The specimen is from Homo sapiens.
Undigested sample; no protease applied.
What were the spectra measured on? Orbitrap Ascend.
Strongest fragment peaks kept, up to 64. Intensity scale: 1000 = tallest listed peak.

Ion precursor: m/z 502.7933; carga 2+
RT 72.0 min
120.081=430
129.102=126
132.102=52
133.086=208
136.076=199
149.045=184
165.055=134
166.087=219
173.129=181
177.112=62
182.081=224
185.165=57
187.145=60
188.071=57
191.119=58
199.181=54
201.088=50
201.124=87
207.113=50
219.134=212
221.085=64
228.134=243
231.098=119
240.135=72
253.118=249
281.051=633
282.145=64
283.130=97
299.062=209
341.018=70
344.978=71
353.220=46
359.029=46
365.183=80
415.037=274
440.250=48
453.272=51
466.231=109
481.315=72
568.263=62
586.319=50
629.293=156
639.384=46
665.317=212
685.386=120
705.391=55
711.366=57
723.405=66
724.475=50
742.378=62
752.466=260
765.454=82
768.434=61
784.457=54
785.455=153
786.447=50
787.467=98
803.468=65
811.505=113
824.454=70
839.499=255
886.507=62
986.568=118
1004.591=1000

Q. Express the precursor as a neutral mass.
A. M = (m/z − 1.00728) × 2 = 1003.572 Da.

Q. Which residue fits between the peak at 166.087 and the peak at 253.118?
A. The observed gap, 87.031, agrees with the residue mass of serine (S), 87.032.

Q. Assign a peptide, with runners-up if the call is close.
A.
1. [-17.0265]-QKLKGTLSF | high, 99%

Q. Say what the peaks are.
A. F immonium 120.081, y1+ 166.087, b2+ 240.135, y2+ 253.118, b3+ 353.220, b4+ 481.315, b6+ 639.384, a7+ 724.475, b7+ 752.466, y7+ 765.454, a8+ 811.505, b8+ 839.499
Further peaks fit a co-eluting peptide: VQIPPSTTY [z=2] - y1+ 182.081, b2+ 228.134, y2+ 283.130, y5+ 568.263, y6+ 665.317, b7+ 723.405, b8+ 824.454